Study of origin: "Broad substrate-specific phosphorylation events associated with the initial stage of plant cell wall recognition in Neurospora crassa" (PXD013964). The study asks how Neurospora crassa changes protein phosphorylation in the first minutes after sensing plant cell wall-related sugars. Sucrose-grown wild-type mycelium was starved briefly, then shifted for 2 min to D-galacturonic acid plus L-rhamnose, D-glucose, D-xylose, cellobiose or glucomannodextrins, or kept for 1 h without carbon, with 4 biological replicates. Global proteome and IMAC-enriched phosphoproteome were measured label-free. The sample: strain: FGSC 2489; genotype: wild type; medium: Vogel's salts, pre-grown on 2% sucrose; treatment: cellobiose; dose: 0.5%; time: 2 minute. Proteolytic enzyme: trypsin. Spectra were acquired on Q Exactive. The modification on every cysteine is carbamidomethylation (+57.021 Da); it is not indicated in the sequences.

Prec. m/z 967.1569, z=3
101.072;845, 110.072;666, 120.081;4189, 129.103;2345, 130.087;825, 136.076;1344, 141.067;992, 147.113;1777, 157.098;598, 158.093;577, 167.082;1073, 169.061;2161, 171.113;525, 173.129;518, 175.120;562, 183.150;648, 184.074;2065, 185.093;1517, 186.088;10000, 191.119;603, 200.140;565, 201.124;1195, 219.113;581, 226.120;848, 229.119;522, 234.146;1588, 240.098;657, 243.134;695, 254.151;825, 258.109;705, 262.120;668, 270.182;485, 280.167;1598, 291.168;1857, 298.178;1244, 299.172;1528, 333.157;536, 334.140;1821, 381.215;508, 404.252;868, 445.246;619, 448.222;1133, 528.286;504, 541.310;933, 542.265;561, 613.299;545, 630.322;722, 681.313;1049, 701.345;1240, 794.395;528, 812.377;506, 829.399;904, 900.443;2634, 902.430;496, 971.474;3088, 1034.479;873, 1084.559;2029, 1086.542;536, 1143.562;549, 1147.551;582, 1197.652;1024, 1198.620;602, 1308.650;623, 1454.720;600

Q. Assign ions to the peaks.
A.
147.113: y1
234.146: y2
291.168: y3
404.252: y4
541.310: y5
701.345: y6
829.399: y7
900.443: y8
971.474: y9
1084.559: y10
1197.652: y11
186.088: b2
299.172: b3
129.103: y1-H2O
130.087: y1-NH3
812.377: y7-NH3
1143.562: y21-H2O++
169.061: b2-NH3
158.093: a2
157.098: int. PS-CO
167.082: int. PS-H2O
171.113: int. IG
173.129: int. SI-CO
185.093: int. PS
201.124: int. SI
229.119: int. DI
240.098: int. EQ-H2O
243.134: int. IE
258.109: int. EQ
262.120: int. FN
280.167: int. LPS-H2O
298.178: int. LPS
333.157: int. FNA
445.246: int. PSIF
630.322: int. PSIFNA
101.072: imm. Q
110.072: imm. H
120.081: imm. F

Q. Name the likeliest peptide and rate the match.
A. ANLPSIFNATSTDIEQLLAAQCHIGSK
ID confidence: 0.98
Lower-ranked matches: none close